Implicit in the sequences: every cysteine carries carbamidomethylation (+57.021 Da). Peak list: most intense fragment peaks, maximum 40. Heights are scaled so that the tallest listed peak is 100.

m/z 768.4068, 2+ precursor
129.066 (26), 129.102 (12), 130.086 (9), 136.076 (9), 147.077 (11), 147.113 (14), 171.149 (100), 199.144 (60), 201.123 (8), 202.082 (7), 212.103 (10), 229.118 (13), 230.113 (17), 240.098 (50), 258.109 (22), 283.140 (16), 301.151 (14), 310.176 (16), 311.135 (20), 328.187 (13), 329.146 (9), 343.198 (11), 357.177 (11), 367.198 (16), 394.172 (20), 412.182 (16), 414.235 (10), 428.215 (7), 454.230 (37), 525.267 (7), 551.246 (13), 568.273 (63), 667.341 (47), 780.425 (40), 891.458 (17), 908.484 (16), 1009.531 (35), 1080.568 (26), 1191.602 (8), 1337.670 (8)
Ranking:
#1 VVEQATQLVNSGYK, probability 99%
Modified residues: none
Assigned peaks:
129.102,y1-H2O
130.086,y1-NH3
136.076,imm(Y)
147.113,y1
171.149,a2
199.144,b2
201.123,int VE-CO
202.082,int NS
212.103,int TQ-H2O
229.118,int VE
230.113,int TQ
240.098,int EQ-H2O
258.109,int EQ
283.140,int QAT-H2O
301.151,int QAT
310.176,y2
311.135,int EQA-H2O
328.187,b3
329.146,int EQA
343.198,int TQL
357.177,int VEQ
367.198,y3
414.235,int ATQL
428.215,int VEQA
454.230,y4
551.246,y5-NH3
568.273,y5
667.341,y6
780.425,y7
891.458,y8-NH3
908.484,y8
1009.531,y9
1080.568,y10
1191.602,y11-NH3
1337.670,y12

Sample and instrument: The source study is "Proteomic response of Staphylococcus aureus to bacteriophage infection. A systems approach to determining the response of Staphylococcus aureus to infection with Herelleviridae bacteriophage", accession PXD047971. Taxonomy: Staphylococcus aureus. Conditions of this sample: strain: SA191REV (sequence type 239); material: cells; medium: LB. Cleaved with trypsin. Instrument: Q Exactive HF.